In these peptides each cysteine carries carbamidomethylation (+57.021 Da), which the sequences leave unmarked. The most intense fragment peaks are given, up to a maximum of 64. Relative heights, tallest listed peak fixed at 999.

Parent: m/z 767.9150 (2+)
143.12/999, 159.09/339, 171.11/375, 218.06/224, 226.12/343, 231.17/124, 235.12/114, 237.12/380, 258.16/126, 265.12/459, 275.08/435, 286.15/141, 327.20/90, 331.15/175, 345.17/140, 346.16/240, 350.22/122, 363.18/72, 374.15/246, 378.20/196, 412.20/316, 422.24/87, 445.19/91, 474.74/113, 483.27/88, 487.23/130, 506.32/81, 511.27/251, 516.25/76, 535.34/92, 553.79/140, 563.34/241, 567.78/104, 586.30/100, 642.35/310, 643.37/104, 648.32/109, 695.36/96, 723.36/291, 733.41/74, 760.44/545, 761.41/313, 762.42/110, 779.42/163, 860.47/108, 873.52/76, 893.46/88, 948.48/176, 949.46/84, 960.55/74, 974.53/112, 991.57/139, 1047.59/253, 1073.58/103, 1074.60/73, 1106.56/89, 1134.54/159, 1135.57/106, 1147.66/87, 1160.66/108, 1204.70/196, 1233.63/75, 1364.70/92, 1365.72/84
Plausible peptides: {"AVCGGVLVHPQWVL": "99%"}
Monoisotopic mass: 1533.8126 Da | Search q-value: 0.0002 | Source protein: Prostate-specific antigen (KLK3, P07288) | Position in protein: 48-61 | Organism: Homo sapiens | Precursor neutral mass: 1533.815 Da | Termini: one end was not made by the enzyme
Fragment annotation:
| m/z | ion |
|---|---|
| 231.17 | y2 |
| 642.35 | y5 |
| 779.42 | y6 |
| 991.57 | y8 |
| 1147.66 | y10 |
| 1204.70 | y11 |
| 1364.70 | y12 |
| 171.11 | b2 |
| 331.15 | b3 |
| 445.19 | b5 |
| 893.46 | b9 |
| 974.53 | y8-17 |
| 143.12 | a2 |
| 275.08 | int. CGG |
| 327.20 | int. GGVL |
| 350.22 | int. LVH |
| 363.18 | int. HPQ |
| 374.15 | int. VCGG |
| 412.20 | int. PQW |
| 511.27 | int. PQWV |
| 159.09 | imm. W |

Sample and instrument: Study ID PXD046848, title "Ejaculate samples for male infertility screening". The sample was obtained from Homo sapiens. The study compares the proteome of whole ejaculate with the proteomes of seminal plasma and spermatozoa separated from the same ejaculate. The aim is to judge whether ejaculate can serve as a simple specimen for protein markers of male fertility. Semen came from three healthy normozoospermic fertile donors; each fraction was measured by label-free shotgun proteomics with technical replicate injections. Sample conditions: material: seminal plasma; clinical group: healthy normozoospermic fertile. Proteolysis was carried out with trypsin. Data acquired on Q Exactive HF.